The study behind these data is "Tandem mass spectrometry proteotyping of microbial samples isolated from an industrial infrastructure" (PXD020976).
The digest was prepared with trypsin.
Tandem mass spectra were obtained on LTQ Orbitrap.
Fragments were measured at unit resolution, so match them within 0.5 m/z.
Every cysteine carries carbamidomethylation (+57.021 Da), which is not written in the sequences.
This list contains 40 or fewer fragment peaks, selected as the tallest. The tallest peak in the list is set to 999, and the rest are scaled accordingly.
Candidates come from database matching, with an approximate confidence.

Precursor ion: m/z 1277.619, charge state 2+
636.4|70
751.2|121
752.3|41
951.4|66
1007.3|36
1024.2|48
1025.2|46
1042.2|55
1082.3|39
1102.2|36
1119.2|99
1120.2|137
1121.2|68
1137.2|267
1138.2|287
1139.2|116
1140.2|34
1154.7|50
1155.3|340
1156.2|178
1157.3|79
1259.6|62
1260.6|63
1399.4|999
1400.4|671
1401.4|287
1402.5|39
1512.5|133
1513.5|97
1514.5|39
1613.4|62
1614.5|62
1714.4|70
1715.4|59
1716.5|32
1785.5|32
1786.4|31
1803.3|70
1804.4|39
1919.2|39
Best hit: YASQYNLTTLPGYMTVDLGAGYR, 0.90
Formula: C115H172N28O36S | Monoisotopic mass: 2553.2210 Da | Explained intensity: 71% | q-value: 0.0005 | Neutral mass: 2553.223 Da | Stretches of unproven order: Y1-T8, P11-Y13, T15-V16, D17-R23
Annotation:
636.4|70 ?
751.2|121 y7
752.3|41 y7 M+1
951.4|66 y9
1007.3|36 ?
1024.2|48 b9-H2O
1025.2|46 ?
1042.2|55 b9
1082.3|39 y10
1102.2|36 ?
1119.2|99 ?
1120.2|137 ?
1121.2|68 ?
1137.2|267 b10-H2O
1138.2|287 b10-NH3
1139.2|116 b10-NH3 M+1
1140.2|34 ?
1154.7|50 ?
1155.3|340 b10
1156.2|178 b10 M+1
1157.3|79 ?
1259.6|62 ?
1260.6|63 ?
1399.4|999 y13
1400.4|671 y13 M+1
1401.4|287 ?
1402.5|39 ?
1512.5|133 y14
1513.5|97 y14 M+1
1514.5|39 ?
1613.4|62 y15
1614.5|62 y15 M+1
1714.4|70 ?
1715.4|59 ?
1716.5|32 ?
1785.5|32 b16-H2O
1786.4|31 b16-H2O M+1
1803.3|70 ?
1804.4|39 ?
1919.2|39 ?